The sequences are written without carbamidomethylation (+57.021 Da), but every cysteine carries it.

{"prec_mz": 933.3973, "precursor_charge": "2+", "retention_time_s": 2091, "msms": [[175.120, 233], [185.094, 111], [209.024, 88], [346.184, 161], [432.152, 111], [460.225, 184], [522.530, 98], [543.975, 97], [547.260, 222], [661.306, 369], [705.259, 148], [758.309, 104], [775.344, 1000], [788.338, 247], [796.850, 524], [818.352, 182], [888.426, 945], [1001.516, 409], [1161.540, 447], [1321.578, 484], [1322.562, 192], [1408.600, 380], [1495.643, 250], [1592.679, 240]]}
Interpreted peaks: {"y1": 175.12, "y3": 346.18, "y4": 460.23, "y5": 547.26, "y6": 661.31, "y7": 775.34, "y8": 888.43, "y9": 1001.52, "y10": 1161.54, "y11": 1321.58, "y12": 1408.60, "y13": 1495.64, "y14": 1592.68, "y14++": 796.85, "b7": 705.26, "y7-NH3": 758.31, "y14-NH3++": 788.34, "internal PS": 185.09}
Peptide call: GDTPSSCCIINNSNGNR 99%
Elemental formula: C70H116N26O30S2
Precursor mass error: +0.4 ppm
Explained intensity: 89%
Bond coverage: 13 of 16
Species: Homo sapiens
Precursor neutral mass: 1864.780 Da
Residues whose order the peaks leave open: G1-T3, G15-N16

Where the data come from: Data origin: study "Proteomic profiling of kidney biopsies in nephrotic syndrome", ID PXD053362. The sample was prepared from Homo sapiens. The sample: material: laser-microdissected kidney biopsy tissue (FFPE); clinical group: idiopathic nephrotic syndrome. The protein sample was treated with trypsin for digestion. Instrument used: Orbitrap Exploris 480. Fragmentation used: HCD.